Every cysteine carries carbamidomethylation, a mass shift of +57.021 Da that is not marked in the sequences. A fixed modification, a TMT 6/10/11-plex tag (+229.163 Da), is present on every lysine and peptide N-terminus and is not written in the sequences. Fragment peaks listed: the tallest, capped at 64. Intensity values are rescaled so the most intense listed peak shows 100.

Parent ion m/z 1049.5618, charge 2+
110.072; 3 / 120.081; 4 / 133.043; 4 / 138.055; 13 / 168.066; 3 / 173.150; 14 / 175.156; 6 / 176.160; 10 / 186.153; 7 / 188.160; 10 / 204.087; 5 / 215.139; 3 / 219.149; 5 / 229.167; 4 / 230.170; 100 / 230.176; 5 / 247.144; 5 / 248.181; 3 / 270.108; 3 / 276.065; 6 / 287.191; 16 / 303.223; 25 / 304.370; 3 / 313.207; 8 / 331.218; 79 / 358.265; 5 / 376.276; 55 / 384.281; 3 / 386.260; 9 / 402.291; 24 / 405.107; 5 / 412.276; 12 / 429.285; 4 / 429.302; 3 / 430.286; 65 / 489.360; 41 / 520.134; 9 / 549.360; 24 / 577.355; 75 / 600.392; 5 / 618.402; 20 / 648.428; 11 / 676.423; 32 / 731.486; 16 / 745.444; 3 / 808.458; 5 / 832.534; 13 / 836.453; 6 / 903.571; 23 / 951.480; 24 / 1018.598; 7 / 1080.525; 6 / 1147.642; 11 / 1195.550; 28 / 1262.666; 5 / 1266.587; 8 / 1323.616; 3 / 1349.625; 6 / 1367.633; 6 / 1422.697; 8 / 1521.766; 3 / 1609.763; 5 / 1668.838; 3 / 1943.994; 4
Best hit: TVFVCDEDATLELK
Est. probability: 0.99
Calculated mass: 2097.1070 Da
Precursor error: +1.0 ppm
Share of listed intensity explained: 85%
Protein: Glucosamine-6-phosphate deaminase 1 (GNPDA1, P46926)
Species: Homo sapiens
Observed mass: 2097.109 Da
Stretches of unproven order: none
Explained peaks: F immonium = 120.081 | C(cam) immonium = 133.043 | TL internal = 215.139 | VF-CO internal = 219.149 | cleaved tag = 230.170 | VF internal = 247.144 | CD internal = 276.065 | a1 = 303.223 | b1 = 331.218 | y1-H2O = 358.265 | y1 = 376.276 | a2 = 402.291 | CDE internal = 405.107 | b2-H2O = 412.276 | b2 = 430.286 | y2 = 489.360 | CDED internal = 520.134 | a3 = 549.360 | b3 = 577.355 | y3-H2O = 600.392 | y3 = 618.402 | a4 = 648.428 | b4 = 676.423 | y4 = 731.486 | a5 = 808.458 | y5 = 832.534 | b5 = 836.453 | y6 = 903.571 | b6 = 951.480 | y7 = 1018.598 | b7 = 1080.525 | y8 = 1147.642 | b8 = 1195.550 | y9 = 1262.666 | b9 = 1266.587 | b10-H2O = 1349.625 | b10 = 1367.633 | y10 = 1422.697 | y11 = 1521.766 | b12 = 1609.763 | y12 = 1668.838

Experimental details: The sample was obtained from Homo sapiens. Experimental condition: run type: fraction series; material: cells; fraction: 3. The protease used was trypsin. The mass spectrometer used was Q Exactive HF, with HCD as the fragmentation method.